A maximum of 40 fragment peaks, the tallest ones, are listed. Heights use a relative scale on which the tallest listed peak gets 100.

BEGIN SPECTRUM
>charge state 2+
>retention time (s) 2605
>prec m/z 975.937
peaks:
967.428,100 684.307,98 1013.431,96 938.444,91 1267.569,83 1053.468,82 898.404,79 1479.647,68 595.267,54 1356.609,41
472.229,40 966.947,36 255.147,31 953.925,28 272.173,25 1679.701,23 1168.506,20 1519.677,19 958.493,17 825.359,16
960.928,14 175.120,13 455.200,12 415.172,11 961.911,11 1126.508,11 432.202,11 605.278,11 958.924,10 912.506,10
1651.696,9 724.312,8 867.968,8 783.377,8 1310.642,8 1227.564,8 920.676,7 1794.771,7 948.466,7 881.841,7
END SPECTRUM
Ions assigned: 175.120 -> y1+ +R | 272.173 -> y2+ +P | 432.202 -> y3+ +C(+57.02) | 595.267 -> y4+ +Y | 724.312 -> y5+ +E | 825.359 -> y6+ +T | 938.444 -> y7+ +I | 1053.468 -> y8+ +D | 1168.506 -> y9+ +D | 1267.569 -> y10+ +V | 1479.647 -> y12+ +PD | 472.229 -> b4+ | 684.307 -> b6+ +PD | 783.377 -> b7+ +V | 898.404 -> b8+ +D | 1013.431 -> b9+ +D | 1126.508 -> b10+ +I | 1227.564 -> b11+ +T | 1356.609 -> b12+ +E | 1519.677 -> b13+ +Y | 1679.701 -> b14+ +C(+57.02) | 255.147 -> y2-NH3+ | 455.200 -> b4-NH3+ | 605.278 -> b11-H2O++ | 967.428 -> p-NH3++
Shortlist: {"(+57.02)-SGNRPDVDDITEYC(+57.02)PR": "70%"}

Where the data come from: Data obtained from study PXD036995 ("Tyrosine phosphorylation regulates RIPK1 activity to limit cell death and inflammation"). Origin (species): Homo sapiens. Sample conditions: strain: HEK293T; material: cells; genotype: overexpression of Flag-tagged human RIPK1; treatment: anti-Flag pull-down of Flag-RIPK1; extract: anti-Flag immunoprecipitate, in-gel tryptic digest. Digest: trypsin. Instrument and fragmentation method: Orbitrap Fusion, HCD.